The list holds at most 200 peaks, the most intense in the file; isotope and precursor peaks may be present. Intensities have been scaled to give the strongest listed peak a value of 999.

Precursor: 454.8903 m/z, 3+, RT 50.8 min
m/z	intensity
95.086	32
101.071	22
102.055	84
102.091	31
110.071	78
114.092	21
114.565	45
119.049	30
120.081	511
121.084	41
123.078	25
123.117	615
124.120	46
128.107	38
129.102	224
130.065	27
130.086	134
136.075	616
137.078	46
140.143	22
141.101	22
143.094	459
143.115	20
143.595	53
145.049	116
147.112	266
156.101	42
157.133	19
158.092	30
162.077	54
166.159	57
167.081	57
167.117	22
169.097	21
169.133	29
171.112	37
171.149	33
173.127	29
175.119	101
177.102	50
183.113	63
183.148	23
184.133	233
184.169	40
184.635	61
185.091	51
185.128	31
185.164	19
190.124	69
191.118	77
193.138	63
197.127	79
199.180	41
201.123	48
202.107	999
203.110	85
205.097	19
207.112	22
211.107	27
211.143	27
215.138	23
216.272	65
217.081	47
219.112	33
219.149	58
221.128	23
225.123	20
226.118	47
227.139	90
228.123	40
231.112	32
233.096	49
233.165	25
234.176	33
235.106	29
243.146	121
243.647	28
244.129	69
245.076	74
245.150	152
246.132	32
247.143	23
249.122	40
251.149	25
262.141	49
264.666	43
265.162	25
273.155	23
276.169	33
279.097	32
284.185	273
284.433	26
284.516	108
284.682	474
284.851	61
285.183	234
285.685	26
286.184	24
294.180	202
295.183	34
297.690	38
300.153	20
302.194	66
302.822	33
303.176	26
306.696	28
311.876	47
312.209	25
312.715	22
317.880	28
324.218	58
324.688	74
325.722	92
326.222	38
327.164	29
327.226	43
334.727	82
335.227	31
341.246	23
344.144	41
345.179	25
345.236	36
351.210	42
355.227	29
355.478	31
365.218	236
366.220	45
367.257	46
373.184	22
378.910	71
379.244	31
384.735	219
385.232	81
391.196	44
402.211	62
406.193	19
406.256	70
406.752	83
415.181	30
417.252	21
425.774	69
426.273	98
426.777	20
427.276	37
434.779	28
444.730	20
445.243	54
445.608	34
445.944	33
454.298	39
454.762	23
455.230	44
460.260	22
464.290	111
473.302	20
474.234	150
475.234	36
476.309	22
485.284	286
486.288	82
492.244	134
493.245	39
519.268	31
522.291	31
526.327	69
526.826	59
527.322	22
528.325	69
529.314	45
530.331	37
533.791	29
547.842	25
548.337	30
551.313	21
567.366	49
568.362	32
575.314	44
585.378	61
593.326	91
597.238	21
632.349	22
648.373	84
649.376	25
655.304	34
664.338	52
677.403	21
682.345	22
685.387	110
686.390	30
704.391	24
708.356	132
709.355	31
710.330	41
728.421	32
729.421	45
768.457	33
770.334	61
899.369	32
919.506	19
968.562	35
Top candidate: KDFTYDEVAFK (almost certain, 99%)
Modified residues: none
Calculated monoisotopic mass: 1361.6503 Da
Mass error: -0.9 ppm
Share of listed intensity explained: 26%
Bonds covered: 9 of 10
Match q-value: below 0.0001
Fragment matches:
| m/z | ion |
|---|---|
| 102.055 | Imm-E |
| 120.081 | Imm-F |
| 121.084 | Imm-F isotope |
| 129.102 | y1-18 |
| 130.086 | y1-17 |
| 136.075 | Imm-Y |
| 137.078 | Imm-Y isotope |
| 147.112 | y1 |
| 183.113 | y3(2+) |
| 226.118 | b2-18 |
| 244.129 | b2 |
| 276.169 | y2-18 |
| 294.180 | y2 |
| 295.183 | y2 isotope |
| 300.153 | int(EVA) |
| 344.144 | int(DEV) |
| 365.218 | y3 |
| 366.220 | y3 isotope |
| 373.184 | b3-18 |
| 391.196 | b3 |
| 415.181 | int(DEVA) |
| 464.290 | y4 |
| 474.234 | b4-18 |
| 475.234 | b4-18 isotope |
| 492.244 | b4 |
| 493.245 | b4 isotope |
| 575.314 | y5-18 |
| 593.326 | y5 |
| 655.304 | b5 |
| 708.356 | y6 |
| 709.355 | y6 isotope |
| 770.334 | b6 |
| 899.369 | b7 |

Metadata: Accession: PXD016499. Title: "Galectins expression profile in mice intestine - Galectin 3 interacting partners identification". Taxonomy: Mus musculus. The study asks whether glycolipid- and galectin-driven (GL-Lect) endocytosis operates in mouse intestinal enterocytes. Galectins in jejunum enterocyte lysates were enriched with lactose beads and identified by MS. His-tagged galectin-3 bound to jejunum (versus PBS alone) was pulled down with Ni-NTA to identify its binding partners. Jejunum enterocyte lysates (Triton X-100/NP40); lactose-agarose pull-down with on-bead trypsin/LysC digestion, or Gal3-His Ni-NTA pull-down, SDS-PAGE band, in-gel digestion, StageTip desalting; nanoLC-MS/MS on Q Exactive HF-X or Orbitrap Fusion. Sample conditions: strain: C57BL/6; material: jejunum enterocytes. Peptides were generated by digestion with trypsin. Fragmented by HCD.